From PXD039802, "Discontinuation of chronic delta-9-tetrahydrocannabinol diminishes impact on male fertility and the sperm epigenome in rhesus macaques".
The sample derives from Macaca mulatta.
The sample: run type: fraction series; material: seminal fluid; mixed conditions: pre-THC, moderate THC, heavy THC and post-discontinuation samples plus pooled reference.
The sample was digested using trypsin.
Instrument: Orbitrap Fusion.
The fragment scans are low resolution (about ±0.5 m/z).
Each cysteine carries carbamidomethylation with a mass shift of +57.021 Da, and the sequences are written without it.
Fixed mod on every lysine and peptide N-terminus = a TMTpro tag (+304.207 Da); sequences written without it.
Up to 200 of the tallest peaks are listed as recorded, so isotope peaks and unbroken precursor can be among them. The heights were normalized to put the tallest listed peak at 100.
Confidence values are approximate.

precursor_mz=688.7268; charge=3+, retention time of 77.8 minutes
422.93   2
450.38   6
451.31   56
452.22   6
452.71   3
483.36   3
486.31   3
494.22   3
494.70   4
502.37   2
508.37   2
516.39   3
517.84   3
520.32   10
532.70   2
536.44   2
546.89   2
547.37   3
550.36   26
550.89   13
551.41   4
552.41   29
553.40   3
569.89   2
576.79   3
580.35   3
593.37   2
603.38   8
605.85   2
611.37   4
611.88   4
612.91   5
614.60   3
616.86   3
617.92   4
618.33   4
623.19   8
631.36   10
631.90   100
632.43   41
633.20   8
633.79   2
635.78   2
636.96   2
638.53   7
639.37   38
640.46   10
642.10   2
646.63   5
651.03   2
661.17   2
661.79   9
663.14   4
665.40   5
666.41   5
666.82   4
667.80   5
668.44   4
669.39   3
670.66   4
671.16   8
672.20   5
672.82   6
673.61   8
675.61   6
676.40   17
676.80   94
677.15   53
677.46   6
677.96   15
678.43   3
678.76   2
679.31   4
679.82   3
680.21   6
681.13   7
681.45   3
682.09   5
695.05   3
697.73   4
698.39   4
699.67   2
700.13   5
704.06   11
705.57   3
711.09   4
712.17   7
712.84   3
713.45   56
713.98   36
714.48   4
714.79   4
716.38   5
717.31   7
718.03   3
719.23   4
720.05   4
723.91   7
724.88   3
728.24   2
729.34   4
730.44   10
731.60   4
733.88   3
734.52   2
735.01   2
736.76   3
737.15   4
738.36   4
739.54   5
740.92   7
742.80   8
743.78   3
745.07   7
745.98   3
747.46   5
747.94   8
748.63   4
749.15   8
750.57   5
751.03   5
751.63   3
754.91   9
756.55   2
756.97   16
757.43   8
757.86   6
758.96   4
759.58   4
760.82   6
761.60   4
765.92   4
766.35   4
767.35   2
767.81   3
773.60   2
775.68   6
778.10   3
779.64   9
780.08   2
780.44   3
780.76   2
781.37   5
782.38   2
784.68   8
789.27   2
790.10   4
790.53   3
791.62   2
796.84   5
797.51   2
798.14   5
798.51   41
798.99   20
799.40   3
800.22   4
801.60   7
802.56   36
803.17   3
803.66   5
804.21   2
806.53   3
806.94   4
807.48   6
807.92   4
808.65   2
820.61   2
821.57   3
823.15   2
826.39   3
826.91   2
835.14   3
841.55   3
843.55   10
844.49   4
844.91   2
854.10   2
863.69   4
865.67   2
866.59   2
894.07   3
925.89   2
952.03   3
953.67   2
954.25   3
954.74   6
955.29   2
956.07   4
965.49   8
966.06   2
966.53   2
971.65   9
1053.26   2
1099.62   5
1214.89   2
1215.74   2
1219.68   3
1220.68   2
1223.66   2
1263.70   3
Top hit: GSAPILQQYYSTK
Assignment confidence: 99%
Mods: only the fixed ones | Formula: C82[13C]14H152N18[15N]4O27 | Calculated mass: 2063.1548 Da | Precursor mass error: +1.8 ppm | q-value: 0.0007 | Precursor neutral mass: 2063.159 Da | Specificity: one end was not made by the enzyme | Residues whose order the peaks leave open: G1-A3, P4-I5
Fragment annotation: 631.90 = b9^2, 713.45 = b10^2, 451.31 = y1, 798.51 = b12-H2O^2, 639.37 = y3, 802.56 = y4, 552.41 = y2, 550.36 = b8^2, 756.97 = b11^2, 730.44 = b5, 640.46 = y3 13C, 520.32 = b3, 843.55 = b6, 971.65 = b7, 965.49 = y5, 452.22 = y1 13C, 1099.62 = b8, 844.49 = b6 13C, 731.60 = b5 13C, 553.40 = y2 13C